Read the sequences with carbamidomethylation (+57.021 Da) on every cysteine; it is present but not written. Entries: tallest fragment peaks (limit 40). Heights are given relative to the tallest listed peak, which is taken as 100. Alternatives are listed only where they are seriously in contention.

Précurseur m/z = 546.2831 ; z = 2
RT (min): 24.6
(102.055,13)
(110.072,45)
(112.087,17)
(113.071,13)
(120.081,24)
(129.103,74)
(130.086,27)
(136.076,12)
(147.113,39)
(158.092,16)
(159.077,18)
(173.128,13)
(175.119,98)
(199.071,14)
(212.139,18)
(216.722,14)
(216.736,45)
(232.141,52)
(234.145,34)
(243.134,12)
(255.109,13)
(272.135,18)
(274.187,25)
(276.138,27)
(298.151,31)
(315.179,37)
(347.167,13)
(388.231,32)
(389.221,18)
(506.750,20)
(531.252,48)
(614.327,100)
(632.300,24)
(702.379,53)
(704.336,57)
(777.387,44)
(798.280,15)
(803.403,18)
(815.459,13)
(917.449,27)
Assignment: GTRYPEVNR - near certain, 99%
Mods: none
Formula: C46H74N16O15
Share of listed intensity explained: 44%
Backbone bonds with an ion: 6 of 8
Protein's organism: Homo sapiens
Residues the ladder does not order: G1-T2, P5-E6
Fragment ions:
102.055  immonium E
112.087  immonium R-NH3
136.076  immonium Y
158.092  y1-NH3
159.077  b2
175.119  y1
272.135  y2-NH3
298.151  b3-NH3
315.179  b3
388.231  y3
614.327  y5
704.336  b6
777.387  y6
803.403  b7
917.449  b8

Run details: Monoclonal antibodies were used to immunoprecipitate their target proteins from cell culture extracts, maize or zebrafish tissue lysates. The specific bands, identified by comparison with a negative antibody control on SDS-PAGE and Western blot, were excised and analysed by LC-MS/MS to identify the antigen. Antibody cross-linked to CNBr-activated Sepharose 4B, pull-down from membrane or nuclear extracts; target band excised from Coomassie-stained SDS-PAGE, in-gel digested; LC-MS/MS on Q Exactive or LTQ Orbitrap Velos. Conditions of this sample: material: SDS-PAGE gel band of immunoprecipitate; treatment: immunoprecipitation with monoclonal antibody; extract: antibody pull-down, in-gel digest. The peptides come from proteins digested with trypsin. Fragmentation | HCD.